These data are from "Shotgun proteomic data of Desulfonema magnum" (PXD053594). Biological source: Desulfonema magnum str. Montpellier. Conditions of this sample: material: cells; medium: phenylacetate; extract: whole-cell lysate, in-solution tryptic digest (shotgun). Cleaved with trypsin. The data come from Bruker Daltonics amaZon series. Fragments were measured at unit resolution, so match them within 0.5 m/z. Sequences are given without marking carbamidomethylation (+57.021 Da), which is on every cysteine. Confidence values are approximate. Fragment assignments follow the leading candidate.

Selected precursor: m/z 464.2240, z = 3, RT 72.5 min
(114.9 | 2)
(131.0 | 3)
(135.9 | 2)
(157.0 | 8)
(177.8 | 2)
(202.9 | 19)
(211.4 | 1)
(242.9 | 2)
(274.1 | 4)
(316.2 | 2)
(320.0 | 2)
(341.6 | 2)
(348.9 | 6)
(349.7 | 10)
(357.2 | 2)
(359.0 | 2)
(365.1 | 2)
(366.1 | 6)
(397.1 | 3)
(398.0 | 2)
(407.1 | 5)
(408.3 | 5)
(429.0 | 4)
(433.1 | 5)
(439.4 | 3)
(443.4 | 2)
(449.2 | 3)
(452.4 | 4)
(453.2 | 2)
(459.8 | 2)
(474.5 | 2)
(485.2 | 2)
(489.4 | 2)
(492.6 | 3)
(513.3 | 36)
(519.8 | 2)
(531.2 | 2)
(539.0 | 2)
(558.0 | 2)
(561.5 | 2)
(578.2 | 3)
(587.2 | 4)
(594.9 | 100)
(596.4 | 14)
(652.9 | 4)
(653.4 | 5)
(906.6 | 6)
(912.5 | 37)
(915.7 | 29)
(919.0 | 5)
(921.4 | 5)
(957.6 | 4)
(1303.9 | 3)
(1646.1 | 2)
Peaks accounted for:
ion	m/z
y5 2+	349.7
y6 2+ +D	407.1
y7 +V	912.5
y8 2+ +L	513.3
y9 2+ +Y	594.9
y9 3+	397.1
b2 +SD	202.9
b3 +Y	366.1
b5 +LV	578.2
imm. Y	135.9
Call: SDYLVDMEYKK
Confidence: confident, 99%
Alternative assignments: none close
PTMs: none
Precursor mass error: +1.1 ppm
Explained intensity: 57%
Taxon: Desulfonema magnum
Observed mass: 1389.650 Da